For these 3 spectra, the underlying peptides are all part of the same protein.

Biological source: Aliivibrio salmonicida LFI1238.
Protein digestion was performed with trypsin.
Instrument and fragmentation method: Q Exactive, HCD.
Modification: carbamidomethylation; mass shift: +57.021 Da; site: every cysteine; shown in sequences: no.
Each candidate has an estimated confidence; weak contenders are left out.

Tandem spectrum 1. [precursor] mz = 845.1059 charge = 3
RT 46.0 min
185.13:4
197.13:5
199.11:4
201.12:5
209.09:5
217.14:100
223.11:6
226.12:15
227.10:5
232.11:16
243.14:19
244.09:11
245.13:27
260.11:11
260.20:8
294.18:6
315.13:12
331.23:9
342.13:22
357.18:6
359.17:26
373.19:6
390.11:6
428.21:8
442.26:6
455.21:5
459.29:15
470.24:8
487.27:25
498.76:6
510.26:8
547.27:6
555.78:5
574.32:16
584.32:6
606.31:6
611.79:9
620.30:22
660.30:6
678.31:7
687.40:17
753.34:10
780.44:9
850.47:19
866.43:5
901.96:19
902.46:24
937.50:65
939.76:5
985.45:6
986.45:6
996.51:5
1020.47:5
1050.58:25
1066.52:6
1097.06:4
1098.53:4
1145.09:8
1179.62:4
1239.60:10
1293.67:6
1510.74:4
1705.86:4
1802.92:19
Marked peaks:
- y2 +IK, 260.20
- y3 +A, 331.23
- y4 +Q, 459.29
- y5 +D, 574.32
- y6 +I, 687.40
- y7 +Y, 850.47
- y8 +S, 937.50
- y9 +I, 1050.58
- y10 +E, 1179.62
- y11 +N, 1293.67
- y15, 1705.86
- y16 +P, 1802.92
- y16^2+, 901.96
- y20^2+, 1145.09
- b2 +MI, 245.13
- y4-NH3, 442.26
- a2, 217.14
- int. AI, 185.13
- int. PV, 197.13
- int. VT, 201.12
- int. NK, 243.14
- int. NE, 244.09
- int. PPV, 294.18
- int. DQA, 315.13
- int. NEI, 357.18
- int. PFN, 359.17
- int. IDQA, 428.21
- int. PFNK, 487.27
- int. PPVTD, 510.26
- int. PFNKP, 584.32
- y16^2+ isotope, 902.46
Assignment: MIPFNKPPVTDNEISYIDQAIK (99%)

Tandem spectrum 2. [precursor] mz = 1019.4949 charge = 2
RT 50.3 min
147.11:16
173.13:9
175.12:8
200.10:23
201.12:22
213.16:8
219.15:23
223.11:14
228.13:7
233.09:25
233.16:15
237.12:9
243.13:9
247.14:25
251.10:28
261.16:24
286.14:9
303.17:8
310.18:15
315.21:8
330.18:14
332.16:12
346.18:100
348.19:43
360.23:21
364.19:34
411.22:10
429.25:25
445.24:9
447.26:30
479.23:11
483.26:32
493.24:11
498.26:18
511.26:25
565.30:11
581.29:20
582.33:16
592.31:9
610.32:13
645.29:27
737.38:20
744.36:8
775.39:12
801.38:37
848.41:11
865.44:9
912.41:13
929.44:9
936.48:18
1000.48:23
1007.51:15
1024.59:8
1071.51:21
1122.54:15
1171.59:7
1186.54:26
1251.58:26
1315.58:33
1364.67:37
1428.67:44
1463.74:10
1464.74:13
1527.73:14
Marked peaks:
- y1 +K, 147.11
- y2 +Y, 310.18
- y3 +T, 411.22
- y4 +S, 498.26
- y5 +M(+15.99), 645.29
- y6 +V, 744.36
- y7 +G, 801.38
- y8 +Q, 929.44
- y9 +A, 1000.48
- y10 +A, 1071.51
- y11 +D, 1186.54
- y12 +E, 1315.58
- y13 +I, 1428.67
- y14 +V, 1527.73
- b2 +YS, 251.10
- b3 +L, 364.19
- b4 +F, 511.26
- b5 +V, 610.32
- y5-CH4SO, 581.29
- y7-CH4SO, 737.38
- y8-CH4SO, 865.44
- y8-NH3, 912.41
- y9-CH4SO, 936.48
- y10-CH4SO, 1007.51
- y11-CH4SO, 1122.54
- y12-CH4SO, 1251.58
- y13-CH4SO, 1364.67
- y14-CH4SO, 1463.74
- b2-H2O, 233.09
- b3-H2O, 346.18
- b4-H2O, 493.24
- b5-H2O, 592.31
- a2, 223.11
- a4, 483.26
- a5, 582.33
- int. SL-CO, 173.13
- int. AQ, 200.10
- int. SL, 201.12
- int. VI, 213.16
- int. FV-CO, 219.15
- int. LF-CO, 233.16
- int. IE, 243.13
- int. FV, 247.14
- int. LF, 261.16
- int. SLF-H2O, 330.18
- int. SLF, 348.19
- int. LFV, 360.23
- int. SLFV, 447.26
- y14-CH4SO isotope, 1464.74
Assignment: YSLFVIEDAAQGVM(+15.99)STYK (99%)

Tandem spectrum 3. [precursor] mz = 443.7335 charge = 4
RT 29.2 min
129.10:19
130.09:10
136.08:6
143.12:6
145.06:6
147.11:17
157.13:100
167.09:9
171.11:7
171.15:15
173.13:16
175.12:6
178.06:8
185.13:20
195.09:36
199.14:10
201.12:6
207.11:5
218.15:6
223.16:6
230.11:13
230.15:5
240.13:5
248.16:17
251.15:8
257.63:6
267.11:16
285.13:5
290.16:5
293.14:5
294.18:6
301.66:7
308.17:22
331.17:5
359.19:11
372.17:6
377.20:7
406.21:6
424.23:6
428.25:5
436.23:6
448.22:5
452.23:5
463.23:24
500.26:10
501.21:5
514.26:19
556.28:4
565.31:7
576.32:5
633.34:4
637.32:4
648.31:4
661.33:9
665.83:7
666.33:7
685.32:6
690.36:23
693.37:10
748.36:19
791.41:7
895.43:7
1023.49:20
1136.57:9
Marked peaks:
- y1 +K, 147.11
- y2 +T, 248.16
- y3 +E, 377.20
- y4 +H, 514.26
- y4^2+, 257.63
- y5 +F, 661.33
- y5^2+, 331.17
- y6 +S, 748.36
- y7 +F, 895.43
- y7^2+, 448.22
- y9 +GA, 1023.49
- y10 +L, 1136.57
- y11^2+ +H, 637.32
- y12^2+ +G, 665.83
- b2 +AL, 185.13
- y1-H2O, 129.10
- y1-NH3, 130.09
- y2-H2O, 230.15
- y3-H2O, 359.19
- a2, 157.13
- int. LG-CO, 143.12
- int. GS, 145.06
- int. GH-CO, 167.09
- int. LG, 171.11
- int. SI-CO, 173.13
- int. GH, 195.09
- int. SI, 201.12
- int. HL-CO, 223.16
- int. HL, 251.15
- int. HE, 267.11
- int. FH, 285.13
- int. IGH, 308.17
- int. SFH, 372.17
- int. SFHE, 501.21
- y12^2+ isotope, 666.33
Assignment: ALGSIGHLGAFSFHETK (99%)

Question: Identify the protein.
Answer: Lipopolysaccharide biosynthesis protein RffA (rffA, B6EPD1).

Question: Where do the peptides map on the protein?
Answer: MIPFNKPPVTDNEISYIDQAIK (1-22), YSLFVIEDAAQGVMSTYK (145-162), ALGSIGHLGAFSFHETK (165-181).

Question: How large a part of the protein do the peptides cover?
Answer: Of the 380 residues in the protein, the peptides cover 57, or 15%.